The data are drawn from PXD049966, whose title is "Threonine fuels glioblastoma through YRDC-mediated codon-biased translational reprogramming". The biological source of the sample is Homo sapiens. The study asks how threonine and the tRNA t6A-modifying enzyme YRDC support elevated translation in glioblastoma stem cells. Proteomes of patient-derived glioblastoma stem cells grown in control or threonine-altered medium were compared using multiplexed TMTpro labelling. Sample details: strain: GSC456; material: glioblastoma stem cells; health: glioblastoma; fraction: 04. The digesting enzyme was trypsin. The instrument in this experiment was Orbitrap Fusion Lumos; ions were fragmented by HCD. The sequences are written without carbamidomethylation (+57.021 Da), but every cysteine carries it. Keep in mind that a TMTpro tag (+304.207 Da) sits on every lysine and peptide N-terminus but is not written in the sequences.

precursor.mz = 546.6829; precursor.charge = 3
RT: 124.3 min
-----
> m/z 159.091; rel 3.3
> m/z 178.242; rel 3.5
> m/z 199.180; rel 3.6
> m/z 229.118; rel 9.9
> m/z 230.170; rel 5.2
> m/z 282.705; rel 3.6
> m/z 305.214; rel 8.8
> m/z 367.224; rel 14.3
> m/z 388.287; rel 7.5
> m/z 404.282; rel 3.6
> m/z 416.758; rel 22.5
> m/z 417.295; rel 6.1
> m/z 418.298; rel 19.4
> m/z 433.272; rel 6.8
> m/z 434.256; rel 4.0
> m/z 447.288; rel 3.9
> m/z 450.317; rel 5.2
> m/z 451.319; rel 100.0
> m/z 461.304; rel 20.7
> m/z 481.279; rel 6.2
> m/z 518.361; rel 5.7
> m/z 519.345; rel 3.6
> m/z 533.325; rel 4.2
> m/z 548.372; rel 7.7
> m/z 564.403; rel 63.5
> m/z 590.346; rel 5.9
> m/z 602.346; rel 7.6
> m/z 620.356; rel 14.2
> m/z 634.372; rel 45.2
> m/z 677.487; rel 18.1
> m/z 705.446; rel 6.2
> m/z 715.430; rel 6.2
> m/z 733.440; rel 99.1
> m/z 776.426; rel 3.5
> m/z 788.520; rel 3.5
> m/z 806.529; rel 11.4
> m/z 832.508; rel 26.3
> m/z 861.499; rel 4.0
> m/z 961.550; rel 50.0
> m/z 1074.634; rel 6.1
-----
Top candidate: ISEVVELLK [near certain, 99%]
Modifications: only the fixed ones
Chemical formula: C63[13C]14H134N12[15N]4O21
Calculated mass: 1637.0261 Da
Cleavages seen: 7 of 8
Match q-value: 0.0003
Protein's organism: Homo sapiens
Neutral mass: 1637.027 Da
Residues the ladder does not order: S2-E3
Interpreted peaks: 451.319 [y1], 733.440 [b4], 564.403 [y2], 961.550 [b6], 634.372 [b3], 832.508 [b5], 418.298 [b1], 677.487 [y3], 806.529 [y4], 229.118 [int EV], 305.214 [cleaved tag], 705.446 [a4], 715.430 [b4-H2O], 1074.634 [b7], 282.705 [y2^2], 788.520 [y4-H2O]